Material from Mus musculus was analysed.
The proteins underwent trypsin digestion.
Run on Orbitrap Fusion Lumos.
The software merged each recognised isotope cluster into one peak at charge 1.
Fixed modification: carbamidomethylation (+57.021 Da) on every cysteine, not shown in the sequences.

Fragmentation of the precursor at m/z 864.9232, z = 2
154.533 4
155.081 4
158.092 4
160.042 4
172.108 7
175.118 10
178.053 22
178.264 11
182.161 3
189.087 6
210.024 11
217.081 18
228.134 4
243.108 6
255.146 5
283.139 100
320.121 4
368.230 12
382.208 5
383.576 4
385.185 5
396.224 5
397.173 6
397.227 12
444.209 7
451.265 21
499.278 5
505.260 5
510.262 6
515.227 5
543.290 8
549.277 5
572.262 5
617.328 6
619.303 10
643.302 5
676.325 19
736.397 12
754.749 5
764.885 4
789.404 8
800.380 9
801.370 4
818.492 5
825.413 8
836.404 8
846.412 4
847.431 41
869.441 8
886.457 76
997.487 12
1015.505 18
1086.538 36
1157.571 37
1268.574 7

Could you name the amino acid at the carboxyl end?
Lysine (K).

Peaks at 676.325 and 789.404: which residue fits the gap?
The residue matching the gap of 113.079 is leucine or isoleucine (L/I), residue mass 113.084.

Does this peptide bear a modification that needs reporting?
Nope.

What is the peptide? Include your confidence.
SELNQAAEPLGNQETK
How sure: 0.99
Competing matches: n/a

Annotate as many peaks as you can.
505.260 y4
619.303 y5 +N
676.325 y6 +G
789.404 y7 +L
886.457 y8 +P
1015.505 y9 +E
1086.538 y10 +A
1157.571 y11 +A
217.081 b2 +SE
444.209 b4 +LN
572.262 b5 +Q
643.302 b6 +A
869.441 y8-NH3
997.487 y9-H2O
189.087 a2
382.208 internal PLGN
385.185 internal NQAA
510.262 internal PLGNQ

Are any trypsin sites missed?
No, none.